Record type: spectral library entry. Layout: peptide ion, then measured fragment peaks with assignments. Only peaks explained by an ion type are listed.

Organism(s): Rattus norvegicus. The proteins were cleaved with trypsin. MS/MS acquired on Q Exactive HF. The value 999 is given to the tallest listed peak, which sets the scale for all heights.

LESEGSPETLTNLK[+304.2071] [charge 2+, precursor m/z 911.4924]
199.071,50 [ES-H2O internal]
199.108,52 [PE-CO internal]
215.139,153 [a2]
217.082,150 [ES internal]
227.103,167 [PE internal]
243.134,204 [b2]
256.093,54 [SEG-H2O internal]
274.104,114 [SEG internal]
305.215,120 [whole tag]
310.140,118 [PET-H2O internal]
312.155,56 [b3-H2O]
328.150,189 [PET internal]
330.166,86 [b3]
361.136,45 [SEGS internal]
441.235,64 [PETL internal]
451.320,961 [y1]
564.404,480 [y2]
585.252,74 [b6-H2O]
601.360,80 [y8-H2O++]
601.851,38 [y8-NH3++]
656.327,43 [PETLTN internal]
661.420,44 [y3-NH3]
678.447,514 [y3]
761.484,40 [y4-H2O]
762.468,51 [y4-NH3]
779.495,888 [y4]
892.578,434 [y5]
975.616,47 [y6-H2O]
993.626,341 [y6]
1122.672,103 [y7]
1201.710,79 [y8-H2O]
1219.723,999 [y8]
1306.755,66 [y9]
1363.777,102 [y10]
Reliability: 99%